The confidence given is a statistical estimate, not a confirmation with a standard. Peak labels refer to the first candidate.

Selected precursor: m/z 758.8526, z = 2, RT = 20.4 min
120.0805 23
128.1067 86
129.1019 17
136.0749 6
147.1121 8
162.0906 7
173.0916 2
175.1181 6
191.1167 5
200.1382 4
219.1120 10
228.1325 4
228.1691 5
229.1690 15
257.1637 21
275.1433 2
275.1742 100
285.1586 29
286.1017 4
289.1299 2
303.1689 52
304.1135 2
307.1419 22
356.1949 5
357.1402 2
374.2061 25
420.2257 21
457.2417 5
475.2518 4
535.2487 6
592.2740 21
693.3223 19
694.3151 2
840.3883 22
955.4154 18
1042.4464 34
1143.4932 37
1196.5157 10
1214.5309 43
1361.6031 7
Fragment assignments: 120.0805 is imm. F; 128.1067 is a1; 129.1019 is y1-H2O; 147.1121 is y1; 173.0916 is int(AT); 191.1167 is int(FA-CO); 219.1120 is int(FA); 275.1742 is a2; 285.1586 is b2-H2O; 286.1017 is int(TSD-H2O); 289.1299 is y2-H2O; 303.1689 is b2; 304.1135 is int(TSD); 307.1419 is y2; 356.1949 is b3-H2O; 374.2061 is b3; 420.2257 is y3; 457.2417 is b4-H2O; 475.2518 is b4; 535.2487 is y4; 592.2740 is y5; 693.3223 is y6; 840.3883 is y7; 955.4154 is y8; 1042.4464 is y9; 1143.4932 is y10; 1196.5157 is y11-H2O; 1214.5309 is y11; 1361.6031 is y12
Call: [+42.0106]-LFATSDFTGDLC[+57.0215]K - tentative

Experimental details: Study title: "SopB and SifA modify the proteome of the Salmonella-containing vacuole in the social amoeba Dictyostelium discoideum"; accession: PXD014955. The study's record names Dictyostelium discoideum and Salmonella enterica subsp. enterica serovar Typhimurium str. 14028S. Conditions of this sample: fraction: gel slice 3. Digestion protease: trypsin. Instrument: Q Exactive, HCD.